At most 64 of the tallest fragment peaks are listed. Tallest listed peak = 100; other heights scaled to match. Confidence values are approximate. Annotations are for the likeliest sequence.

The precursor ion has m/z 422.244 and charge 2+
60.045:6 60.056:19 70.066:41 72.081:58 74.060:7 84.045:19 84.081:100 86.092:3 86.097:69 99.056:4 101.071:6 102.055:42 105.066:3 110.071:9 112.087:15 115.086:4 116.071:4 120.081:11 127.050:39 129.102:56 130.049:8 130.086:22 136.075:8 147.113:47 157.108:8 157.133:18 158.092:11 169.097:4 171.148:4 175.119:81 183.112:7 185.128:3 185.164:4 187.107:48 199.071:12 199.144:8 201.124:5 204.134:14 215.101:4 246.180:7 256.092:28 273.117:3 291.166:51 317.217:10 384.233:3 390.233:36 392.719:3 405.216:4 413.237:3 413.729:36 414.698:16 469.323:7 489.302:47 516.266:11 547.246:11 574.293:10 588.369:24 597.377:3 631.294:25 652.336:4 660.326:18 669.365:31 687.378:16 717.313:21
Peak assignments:
175.119 → y1 +R
574.293 → y5
687.378 → y6 +L
384.233 → b3 +RLN
669.365 → b6 +IGD
157.108 → y1-H2O
158.092 → y1-NH3
273.117 → y2-NH3
652.336 → b6-NH3
413.237 → precursor-H2O²⁺
413.729 → precursor-NH3²⁺
86.097 → immonium L/I
112.087 → immonium R-NH3
Hits:
1. RLNIGDR, 0.99
Chemical formula: C34H62N14O11 | Explained intensity: 23% | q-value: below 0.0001 | Neutral mass: 842.473 Da

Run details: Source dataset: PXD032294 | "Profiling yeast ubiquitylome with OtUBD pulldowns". The sample analysed here came from Saccharomyces cerevisiae. Experimental condition: material: whole cell lysate, affinity pulldown eluate; medium: YPD; time: mid-exponential phase. The peptides come from proteins digested with trypsin. Instrument | Q Exactive.